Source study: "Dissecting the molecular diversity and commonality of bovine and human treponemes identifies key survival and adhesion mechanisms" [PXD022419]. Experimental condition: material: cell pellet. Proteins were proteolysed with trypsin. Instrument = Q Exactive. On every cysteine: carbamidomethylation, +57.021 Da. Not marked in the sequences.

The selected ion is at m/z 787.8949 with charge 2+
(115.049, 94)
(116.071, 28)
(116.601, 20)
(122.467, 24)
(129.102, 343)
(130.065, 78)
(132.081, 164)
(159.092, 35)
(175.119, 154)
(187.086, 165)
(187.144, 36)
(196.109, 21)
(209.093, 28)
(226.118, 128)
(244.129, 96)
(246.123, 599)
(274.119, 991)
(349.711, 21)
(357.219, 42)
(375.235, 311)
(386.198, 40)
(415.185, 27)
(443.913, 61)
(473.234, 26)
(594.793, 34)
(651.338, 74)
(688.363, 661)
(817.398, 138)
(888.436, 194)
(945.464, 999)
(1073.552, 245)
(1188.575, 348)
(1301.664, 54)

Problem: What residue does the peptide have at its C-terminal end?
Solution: R (arginine).

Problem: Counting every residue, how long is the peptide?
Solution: Its length is 14 residues.

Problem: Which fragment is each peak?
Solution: 159.092 [Imm-W], 175.119 [y1], 244.129 [internal DK], 246.123 [a2], 274.119 [b2], 357.219 [y3-H2O], 375.235 [y3], 473.234 [y9++], 594.793 [y11++], 651.338 [y12++], 688.363 [y6], 817.398 [y7], 888.436 [y8], 945.464 [y9], 1073.552 [y10], 1188.575 [y11], 1301.664 [y12]

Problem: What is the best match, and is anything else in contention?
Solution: SWLDKGAEPTDTVR [0.99]

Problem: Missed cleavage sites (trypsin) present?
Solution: No cut occurred after K5, so the count is 1.

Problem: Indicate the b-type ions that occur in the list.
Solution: b2.

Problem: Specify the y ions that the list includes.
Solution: y1, y3, y6, y7, y8, y9, y10, y11 and y12.

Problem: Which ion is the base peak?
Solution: Identity of m/z 945.464: y9 - the last 9 residues (GAEPTDTVR), charge 1+.